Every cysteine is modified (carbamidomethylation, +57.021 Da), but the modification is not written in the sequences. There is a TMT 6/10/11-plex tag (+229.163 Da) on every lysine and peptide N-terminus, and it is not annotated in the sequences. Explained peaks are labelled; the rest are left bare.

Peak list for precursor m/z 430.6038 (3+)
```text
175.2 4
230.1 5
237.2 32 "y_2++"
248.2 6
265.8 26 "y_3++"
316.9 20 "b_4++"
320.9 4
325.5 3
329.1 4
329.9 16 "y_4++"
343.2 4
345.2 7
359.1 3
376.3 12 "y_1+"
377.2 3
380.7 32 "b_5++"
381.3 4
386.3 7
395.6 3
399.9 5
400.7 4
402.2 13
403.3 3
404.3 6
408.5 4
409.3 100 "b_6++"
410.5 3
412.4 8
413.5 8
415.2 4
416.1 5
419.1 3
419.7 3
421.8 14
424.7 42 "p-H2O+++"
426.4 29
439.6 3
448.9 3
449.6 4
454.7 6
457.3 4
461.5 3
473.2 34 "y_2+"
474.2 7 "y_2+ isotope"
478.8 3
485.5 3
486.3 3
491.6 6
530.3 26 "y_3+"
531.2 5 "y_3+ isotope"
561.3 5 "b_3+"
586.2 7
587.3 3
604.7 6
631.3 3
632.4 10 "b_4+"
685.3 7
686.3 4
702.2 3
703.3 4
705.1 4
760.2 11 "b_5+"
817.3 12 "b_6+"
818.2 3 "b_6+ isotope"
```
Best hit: FIAAQGPK 99%
Modifications: only the fixed ones; Formula: C55[13C]8H102N12[15N]2O14; Theoretical neutral mass: 1288.7909 Da; Error: -1.0 ppm; Matched intensity: 61%; Backbone bonds with an ion: 5 of 7; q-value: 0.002; Observed mass: 1288.790 Da; Residues the ladder does not order: F1-A3

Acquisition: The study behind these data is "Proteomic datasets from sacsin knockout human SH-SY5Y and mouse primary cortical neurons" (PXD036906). The sample analysed here came from Mus musculus. Proteolysis: trypsin. Method used for fragmentation: CID. Low-resolution MS/MS; allow 0.5 m/z on fragment masses.